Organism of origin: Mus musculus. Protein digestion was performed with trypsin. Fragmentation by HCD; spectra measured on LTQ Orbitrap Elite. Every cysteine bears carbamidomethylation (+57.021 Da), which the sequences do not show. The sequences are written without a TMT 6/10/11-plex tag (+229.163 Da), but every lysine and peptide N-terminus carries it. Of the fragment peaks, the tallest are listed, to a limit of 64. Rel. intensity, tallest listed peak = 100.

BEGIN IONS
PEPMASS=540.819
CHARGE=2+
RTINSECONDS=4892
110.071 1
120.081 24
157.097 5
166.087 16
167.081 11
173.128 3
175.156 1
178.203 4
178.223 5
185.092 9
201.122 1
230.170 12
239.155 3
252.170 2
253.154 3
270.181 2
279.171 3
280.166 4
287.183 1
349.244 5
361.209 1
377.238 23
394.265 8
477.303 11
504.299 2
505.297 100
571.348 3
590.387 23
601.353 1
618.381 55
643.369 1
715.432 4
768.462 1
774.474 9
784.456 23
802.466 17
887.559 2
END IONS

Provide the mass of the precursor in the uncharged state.
Neutral mass = 2 × (m/z − 1.00728) = 1079.623 Da.

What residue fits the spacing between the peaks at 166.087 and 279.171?
It works out to 113.084, which fits leucine or isoleucine (L/I) (residue mass 113.084).

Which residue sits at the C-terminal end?
F = phenylalanine.

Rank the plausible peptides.
FQIPSIF (0.99)

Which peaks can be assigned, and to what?
505.297 (b2); 618.381 (b3); 120.081 (immonium F); 784.456 (b5-H2O); 590.387 (a3); 377.238 (b1); 802.466 (b5); 166.087 (y1); 230.170 (tag ion); 167.081 (PS-H2O internal); 477.303 (a2); 185.092 (PS internal); 774.474 (a5); 349.244 (a1); 157.097 (PS-CO internal); 715.432 (b4); 173.128 (SI-CO internal); 279.171 (y2); 601.353 (b3-NH3); 201.122 (SI internal)

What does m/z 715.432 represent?
m/z 715.432 is b4: the first 4 residues (FQIP), charge 1+.